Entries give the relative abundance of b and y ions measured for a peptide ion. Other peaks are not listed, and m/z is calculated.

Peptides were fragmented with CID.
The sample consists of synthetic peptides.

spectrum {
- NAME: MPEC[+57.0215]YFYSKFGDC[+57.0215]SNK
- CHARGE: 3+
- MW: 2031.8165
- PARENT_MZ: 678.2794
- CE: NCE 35
ProductMz;I(rel);assignment
229.101;129;b2
261.156;158;y2
312.126;100;y5++
348.188;255;y3
358.143;358;b3
414.171;313;y7++
478.219;341;y8++
508.218;1956;y4
518.174;211;b4
521.735;633;y9++
603.266;936;y10++
603.752;936;b9++
623.245;434;y5
676.801;10;y11++
680.267;23;y6
681.237;69;b5
705.797;116;b11++
758.332;1012;y12++
763.310;2074;b12++
827.335;1842;y7
828.305;1237;b6
838.348;1683;y13++
843.325;134;b13++
886.841;433;b14++
902.869;2944;y14++
943.863;535;b15++
951.395;10000;y15++
955.430;141;y8
991.369;409;b7
1042.462;253;y9
1078.401;420;b8
1205.526;110;y10
1206.496;296;b9
1352.594;42;y11
1353.564;31;b10
1525.613;14;b12
}

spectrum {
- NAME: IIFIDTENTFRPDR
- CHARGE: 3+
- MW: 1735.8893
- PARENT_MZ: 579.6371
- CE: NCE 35
ProductMz;I(rel);assignment
175.119;6;y1
227.175;482;b2
272.154;7;y4++
290.146;1;y2
345.688;17;y5++
374.244;211;b3
387.199;12;y3
396.212;12;y6++
453.233;25;y7++
487.328;110;b4
517.754;77;y8++
543.300;14;y4
568.278;284;y9++
602.355;70;b5
625.792;760;y10++
675.856;19;b11++
682.334;763;y11++
690.368;2;y5
703.403;29;b6
724.383;2;b12++
755.868;10000;y12++
781.896;6;b13++
791.416;3;y6
812.410;169;y13++
832.445;17;b7
905.459;1;y7
946.488;3;b8
1034.501;1;y8
1047.536;3;b9
1135.549;1;y9
1250.576;1;y10
1350.705;1;b11
}

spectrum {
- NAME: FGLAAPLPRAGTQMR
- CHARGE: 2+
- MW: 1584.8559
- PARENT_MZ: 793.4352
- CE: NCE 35
ProductMz;I(rel);assignment
306.159;800;y2
318.181;3745;b3
389.218;2477;b4
410.216;365;y7++
434.218;952;y3
458.743;3296;y8++
460.255;2424;b5
462.277;209;b9++
515.285;463;y9++
526.306;150;b11++
535.266;1272;y4
557.308;1276;b6
563.811;10000;y10++
592.287;3818;y5
599.330;6885;y11++
634.848;4636;y12++
640.859;489;b13++
663.324;7891;y6
670.392;2092;b7
691.390;4868;y13++
706.379;801;b14++
719.901;1917;y14++
767.445;939;b8
819.425;734;y7
916.478;2070;y8
923.546;3279;b9
994.583;1410;b10
1029.562;855;y9
1051.605;696;b11
1126.615;4521;y10
1152.652;884;b12
1197.652;1011;y11
1268.689;508;y12
1280.711;2200;b13
1381.773;53;y13
1411.751;9302;b14
1438.795;40;y14
}

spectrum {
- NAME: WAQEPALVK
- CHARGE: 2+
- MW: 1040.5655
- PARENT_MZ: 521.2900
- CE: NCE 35
ProductMz;I(rel);assignment
147.113;54;y1
246.181;725;y2
258.124;3364;b2
264.181;131;y5++
359.265;265;y3
386.182;1149;b3
392.732;1506;y7++
428.250;142;y8++
430.302;92;y4
515.225;754;b4
527.355;2117;y5
612.278;15;b5
656.398;3606;y6
683.315;69;b6
784.456;10000;y7
796.399;601;b7
855.493;1494;y8
895.467;1124;b8
}

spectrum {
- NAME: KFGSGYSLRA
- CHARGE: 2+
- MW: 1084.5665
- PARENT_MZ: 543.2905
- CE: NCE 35
ProductMz;I(rel);assignment
239.126;224;b5++
246.156;151;y2
276.171;668;b2
305.171;75;y5++
320.658;25;b6++
333.192;238;b3
359.240;234;y3
364.174;81;b7++
377.198;135;y7++
420.224;328;b4
446.272;1100;y4
477.246;555;b5
479.243;431;y9++
498.767;6089;b9++
609.336;604;y5
640.309;1351;b6
666.357;1658;y6
727.341;291;b7
753.389;1326;y7
810.410;9097;y8
840.425;325;b8
957.479;10000;y9
996.526;40;b9
}

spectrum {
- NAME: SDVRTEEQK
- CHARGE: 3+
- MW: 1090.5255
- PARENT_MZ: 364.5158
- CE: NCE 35
ProductMz;I(rel);assignment
138.089;4;y2++
147.113;76;y1
203.066;1329;b2
229.622;119;b4++
267.132;20;y4++
275.171;284;y2
280.145;90;b5++
302.135;109;b3
317.656;129;y5++
344.667;195;b6++
395.706;945;y6++
404.214;173;y3
409.188;212;b7++
445.241;10000;y7++
458.236;66;b4
473.217;65;b8++
502.754;1411;y8++
533.257;48;y4
559.283;65;b5
634.304;81;y5
688.326;19;b6
817.369;14;b7
}

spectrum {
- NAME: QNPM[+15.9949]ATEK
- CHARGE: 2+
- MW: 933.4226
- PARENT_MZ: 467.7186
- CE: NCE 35
ProductMz;I(rel);assignment
147.113;936;y1
243.109;4077;b2
276.155;441;y2
298.141;106;y5++
340.162;213;b3
346.668;1060;y6++
377.203;62;y3
403.689;316;y7++
448.240;186;y4
487.197;72;b4
595.276;152;y5
659.282;867;b6
692.328;10000;y6
788.324;1641;b7
806.371;195;y7
}

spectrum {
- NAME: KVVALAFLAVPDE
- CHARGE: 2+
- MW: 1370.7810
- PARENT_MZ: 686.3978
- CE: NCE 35
ProductMz;I(rel);assignment
228.171;27;b2
263.087;285;y2
327.239;59;b3
360.140;6152;y3
365.237;1;b7++
398.276;72;b4
421.779;6;b8++
457.297;41;b9++
459.209;854;y4
506.831;63;b10++
511.360;760;b5
530.246;154;y5
555.358;67;b11++
582.397;471;b6
612.871;60;b12++
643.330;859;y6
729.466;1052;b7
790.398;450;y7
842.550;573;b8
861.435;494;y8
913.587;1123;b9
974.519;69;y9
1012.655;10000;b10
1045.556;121;y10
1109.708;9;b11
1144.625;26;y11
1224.735;36;b12
1243.693;2;y12
}

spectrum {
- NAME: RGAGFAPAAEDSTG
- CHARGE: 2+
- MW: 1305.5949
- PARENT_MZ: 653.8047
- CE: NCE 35
ProductMz;I(rel);assignment
214.130;27;b2
264.119;247;y3
285.167;121;b3
342.188;135;b4
364.696;50;b8++
379.146;540;y4
400.214;162;b9++
464.735;652;b10++
489.257;2264;b5
508.189;1300;y5
522.249;2529;b11++
560.294;10000;b6
565.765;5908;b12++
579.226;1290;y6
616.289;6406;b13++
657.347;26;b7
728.384;2324;b8
747.316;9165;y8
799.421;3452;b9
818.353;2034;y9
928.464;3633;b10
965.421;72;y10
1022.443;167;y11
1043.490;1887;b11
1093.480;41;y12
1130.522;2131;b12
}

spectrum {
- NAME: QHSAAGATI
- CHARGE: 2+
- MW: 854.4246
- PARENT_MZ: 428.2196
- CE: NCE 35
ProductMz;I(rel);assignment
132.102;1873;y1
233.150;7607;y2
248.119;99;b5++
266.125;200;b2
304.187;559;y3
312.148;228;b7++
361.208;461;y4
362.672;10000;b8++
364.190;35;y8++
432.245;4;y5
495.231;1262;b5
503.282;185;y6
552.253;869;b6
590.314;222;y7
623.290;8511;b7
724.337;7466;b8
727.373;21;y8
}

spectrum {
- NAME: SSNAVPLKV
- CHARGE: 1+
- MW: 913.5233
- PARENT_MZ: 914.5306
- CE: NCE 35
ProductMz;I(rel);assignment
289.114;43;b3
359.265;72;y3
360.151;80;b4
456.318;262;y4
459.220;346;b5
555.386;66;y5
556.273;782;b6
626.424;435;y6
669.357;10000;b7
740.466;76;y7
797.452;8945;b8
827.499;200;y8
}

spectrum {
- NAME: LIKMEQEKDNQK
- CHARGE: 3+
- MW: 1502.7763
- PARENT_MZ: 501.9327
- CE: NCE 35
ProductMz;I(rel);assignment
147.113;445;y1
178.139;36;b3++
195.111;145;y3++
227.175;667;b2
243.659;87;b4++
275.171;249;y2
308.180;82;b5++
316.672;273;y5++
355.270;173;b3
372.210;156;b6++
381.193;343;y6++
389.214;2283;y3
436.731;800;b7++
445.222;738;y7++
486.311;995;b4
504.241;7;y4
509.744;75;y8++
558.292;918;b9++
575.264;3960;y9++
615.313;1002;b10++
615.353;1002;b5
632.336;380;y5
639.311;10000;y10++
695.853;1714;y11++
743.412;279;b6
761.379;155;y6
872.455;231;b7
889.437;204;y7
1000.550;60;b8
1018.480;19;y8
1115.577;12;b9
1149.521;41;y9
}

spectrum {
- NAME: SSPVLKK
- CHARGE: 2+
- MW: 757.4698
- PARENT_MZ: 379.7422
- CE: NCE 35
ProductMz;I(rel);assignment
147.113;1403;y1
175.071;2014;b2
244.184;17;y4++
272.124;27;b3
275.208;117;y2
292.710;10000;y5++
306.689;15;b6++
336.226;765;y6++
371.193;8418;b4
388.292;310;y3
484.277;341;b5
487.360;307;y4
584.413;7520;y5
612.372;150;b6
671.445;59;y6
}